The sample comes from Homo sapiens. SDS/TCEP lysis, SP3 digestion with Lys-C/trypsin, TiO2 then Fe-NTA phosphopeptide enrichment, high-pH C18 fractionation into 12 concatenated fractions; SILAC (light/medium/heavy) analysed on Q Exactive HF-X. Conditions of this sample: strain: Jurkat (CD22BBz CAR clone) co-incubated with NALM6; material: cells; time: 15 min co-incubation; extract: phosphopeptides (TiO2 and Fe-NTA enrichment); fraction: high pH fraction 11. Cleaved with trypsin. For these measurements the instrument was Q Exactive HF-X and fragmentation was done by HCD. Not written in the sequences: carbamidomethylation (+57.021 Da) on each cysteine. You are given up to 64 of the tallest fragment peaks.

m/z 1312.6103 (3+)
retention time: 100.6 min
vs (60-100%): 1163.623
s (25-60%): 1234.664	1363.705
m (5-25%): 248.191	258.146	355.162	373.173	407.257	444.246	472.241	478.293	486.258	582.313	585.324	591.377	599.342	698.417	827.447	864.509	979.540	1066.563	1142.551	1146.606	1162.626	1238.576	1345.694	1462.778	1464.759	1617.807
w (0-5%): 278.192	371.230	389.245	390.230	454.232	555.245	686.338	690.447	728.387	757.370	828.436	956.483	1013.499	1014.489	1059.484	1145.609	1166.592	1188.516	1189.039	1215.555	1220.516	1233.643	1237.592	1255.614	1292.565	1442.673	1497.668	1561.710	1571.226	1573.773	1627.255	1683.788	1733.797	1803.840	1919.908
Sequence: VDTGVILEEGELK(+4)DDGEDS(ph)EMQVEAPSDSSVIAQQK(+4) (99%)
Theoretical neutral mass: 3934.8006 Da; Precursor error: +2.1 ppm; Intensity explained: 75%; Cleavages seen: 21 of 35; Organism: Homo sapiens; Measured neutral mass: 3934.809 Da
Matched peaks: int(TGV) (258.146) | b4-H2O (355.162) | int(TGVI) (371.230) | b4 (373.173) | y7++ (389.245) | y3-NH3 (390.230) | y3 (407.257) | a5 (444.246) | b5-H2O (454.232) | b5 (472.241) | y4 (478.293) | y11++ (582.313) | b6 (585.324) | y5 (591.377) | y6 (690.447) | b7 (698.417) | b8 (827.447) | y8 (864.509) | b9 (956.483) | y9 (979.540) | b10 (1013.499) | y10 (1066.563) | b11 (1142.551) | y11-H2O (1145.609) | y11-NH3 (1146.606) | y11 (1163.623) | y12 (1234.664) | y13-H2O (1345.694) | y13 (1363.705) | y14 (1462.778) | b15 (1617.807) | y30-H3PO4++ (1627.255) | y31-H3PO4++ (1683.788) | y18-H3PO4 (1919.908)